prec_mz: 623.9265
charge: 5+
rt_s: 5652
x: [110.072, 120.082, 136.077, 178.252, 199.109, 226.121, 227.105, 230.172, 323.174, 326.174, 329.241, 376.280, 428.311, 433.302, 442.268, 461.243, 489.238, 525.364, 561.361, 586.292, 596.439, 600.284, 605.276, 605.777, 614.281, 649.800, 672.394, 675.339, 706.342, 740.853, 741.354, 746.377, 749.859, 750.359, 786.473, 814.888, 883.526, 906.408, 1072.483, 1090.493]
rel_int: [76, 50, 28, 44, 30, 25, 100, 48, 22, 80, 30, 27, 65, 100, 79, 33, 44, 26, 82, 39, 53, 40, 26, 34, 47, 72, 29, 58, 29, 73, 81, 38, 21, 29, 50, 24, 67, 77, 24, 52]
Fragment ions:
376.280	y1 +K[+229.1629]
433.302	y2 +G
561.361	y3 +Q
786.473	y5 +PQ
883.526	y6 +P
442.268	y6++
461.243	b2 +[+229.1629]-AC[+57.0215]
675.339	b4 +VD
746.377	b5 +A
906.408	b6 +C[+57.0215]
1090.493	b8 +PS
614.281	b9++ +H
649.800	b10++ +A
706.342	b11++ +I
749.859	b12++ +S
672.394	y4-NH3
1072.483	b8-H2O
605.276	b9-H2O++
740.853	b12-H2O++
199.109	int(PE-CO)
226.121	int(PQ)
227.105	int(PE)
323.174	int(PPQ)
326.174	int(VPE)
489.238	int(PEVY)
586.292	int(PEVYP)
110.072	immonium H
120.082	immonium F
136.077	immonium Y
230.172	whole tag
605.777	b9-H2O++ iso1
741.354	b12-H2O++ iso1
750.359	b12++ iso1
Top hit: [+229.1629]-AC[+57.0215]VDAC[+57.0215]PSHAISFVPEVYPPQQGK[+229.1629] (0.99)
Elemental formula: C133[13C]8H217N33[15N]2O40S2
Calculated mass: 3114.5673 Da
Mass error: +9.3 ppm
Matched intensity: 86%
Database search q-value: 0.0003
Protein's organism: Desulfitobacterium hafniense

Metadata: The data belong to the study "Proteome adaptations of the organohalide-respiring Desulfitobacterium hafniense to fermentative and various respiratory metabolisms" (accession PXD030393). In terms of species, the sample is from Desulfitobacterium hafniense DCB-2. Recorded for this sample: strain: DCB-2; material: cells; extract: OFF-Gel peptide fraction; fraction: 05. The protein sample was treated with trypsin for digestion. The peptide ions were fragmented by HCD; the mass spectrometer was Orbitrap Fusion Lumos.